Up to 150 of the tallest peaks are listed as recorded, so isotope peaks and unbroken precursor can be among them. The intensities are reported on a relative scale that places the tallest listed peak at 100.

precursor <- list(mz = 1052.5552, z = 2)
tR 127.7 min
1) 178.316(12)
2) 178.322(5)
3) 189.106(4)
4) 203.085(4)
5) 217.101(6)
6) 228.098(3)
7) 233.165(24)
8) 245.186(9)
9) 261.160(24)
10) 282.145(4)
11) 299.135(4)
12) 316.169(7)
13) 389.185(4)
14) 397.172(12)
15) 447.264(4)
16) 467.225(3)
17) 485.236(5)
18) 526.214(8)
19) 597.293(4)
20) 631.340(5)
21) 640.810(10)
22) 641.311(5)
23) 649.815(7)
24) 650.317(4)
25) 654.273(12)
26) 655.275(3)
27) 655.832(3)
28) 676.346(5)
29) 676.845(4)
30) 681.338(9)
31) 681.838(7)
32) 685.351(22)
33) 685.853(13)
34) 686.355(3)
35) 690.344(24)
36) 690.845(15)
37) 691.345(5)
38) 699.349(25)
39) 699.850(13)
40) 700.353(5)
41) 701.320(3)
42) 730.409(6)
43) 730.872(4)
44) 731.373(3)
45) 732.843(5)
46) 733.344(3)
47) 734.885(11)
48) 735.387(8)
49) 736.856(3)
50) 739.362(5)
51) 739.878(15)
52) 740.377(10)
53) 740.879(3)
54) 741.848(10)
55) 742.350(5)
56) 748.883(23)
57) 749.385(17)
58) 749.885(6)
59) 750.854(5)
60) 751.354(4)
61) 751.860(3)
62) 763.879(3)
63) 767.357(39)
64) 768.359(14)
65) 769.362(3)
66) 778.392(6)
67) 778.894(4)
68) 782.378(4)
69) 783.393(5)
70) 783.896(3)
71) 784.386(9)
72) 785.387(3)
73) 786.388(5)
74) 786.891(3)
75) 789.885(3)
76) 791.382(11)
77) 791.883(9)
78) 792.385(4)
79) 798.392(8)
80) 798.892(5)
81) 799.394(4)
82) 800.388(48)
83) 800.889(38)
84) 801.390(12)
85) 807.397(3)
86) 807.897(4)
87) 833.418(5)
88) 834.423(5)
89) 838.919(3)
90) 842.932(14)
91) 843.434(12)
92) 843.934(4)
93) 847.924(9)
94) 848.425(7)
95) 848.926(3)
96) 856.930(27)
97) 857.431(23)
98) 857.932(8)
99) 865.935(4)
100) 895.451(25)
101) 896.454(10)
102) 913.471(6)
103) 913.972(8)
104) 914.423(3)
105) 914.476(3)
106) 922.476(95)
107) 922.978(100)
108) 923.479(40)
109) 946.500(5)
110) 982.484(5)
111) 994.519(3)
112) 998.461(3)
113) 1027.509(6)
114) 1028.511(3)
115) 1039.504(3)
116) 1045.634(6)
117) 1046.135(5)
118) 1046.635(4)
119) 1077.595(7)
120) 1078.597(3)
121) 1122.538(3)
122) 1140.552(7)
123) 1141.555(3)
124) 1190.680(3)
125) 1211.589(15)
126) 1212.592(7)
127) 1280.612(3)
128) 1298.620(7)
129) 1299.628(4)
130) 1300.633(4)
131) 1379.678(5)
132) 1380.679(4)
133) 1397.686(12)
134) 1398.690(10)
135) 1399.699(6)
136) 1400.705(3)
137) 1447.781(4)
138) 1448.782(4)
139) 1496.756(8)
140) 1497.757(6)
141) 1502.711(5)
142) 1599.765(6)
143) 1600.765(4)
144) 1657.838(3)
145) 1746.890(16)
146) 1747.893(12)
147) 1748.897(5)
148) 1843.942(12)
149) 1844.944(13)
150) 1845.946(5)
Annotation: 245.186 [y(2) +LL]; 447.264 [y(4) +VC]; 1077.595 [y(11)]; 1190.680 [y(12) +L]; 1447.781 [y(14) +EQ]; 1746.890 [y(17) +PSD]; 1843.942 [y(18) +P]; 922.476 [y(18) 2+]; 261.160 [b(2) +IF]; 914.423 [b(8)]; 1027.509 [b(9) +L]; 1657.838 [b(16)]; 913.471 [y(18)-H2O 2+]; 233.165 [a(2)]; 282.145 [int(PPS)]; 316.169 [int(VCL)]; 389.185 [int(SVVC)]; 397.172 [int(PPSD)]; 526.214 [int(PPSDE)]; 654.273 [int(PPSDEQ)]; 655.275 [int(PPSDEQ) isotope]; 913.972 [y(18)-H2O 2+ isotope]; 914.476 [y(18)-H2O 2+ 2nd isotope]; 922.978 [y(18) 2+ isotope]; 923.479 [y(18) 2+ 2nd isotope]; 1028.511 [b(9) isotope]; 1078.597 [y(11) isotope]; 1448.782 [y(14) isotope]; 1747.893 [y(17) isotope]; 1748.897 [y(17) 2nd isotope]; 1844.944 [y(18) isotope]; 1845.946 [y(18) 2nd isotope]
Peptide call: IFPPSDEQLKSGTASVVCLL (fairly confident)
Elemental formula: C94H154N22O30S | Calculated mass: 2103.0922 Da | Explained intensity: 33% | Cleavages seen: 7 of 19 | Precursor neutral mass: 2103.096 Da

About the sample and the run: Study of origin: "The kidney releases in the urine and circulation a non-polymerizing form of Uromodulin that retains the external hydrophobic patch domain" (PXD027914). Species: Homo sapiens. Sample conditions: method: Orbitrap Fusion Lumos, chymotrypsin digest, EThcD. Digestion of the proteins employed chymotrypsin. Fragmentation method: HCD.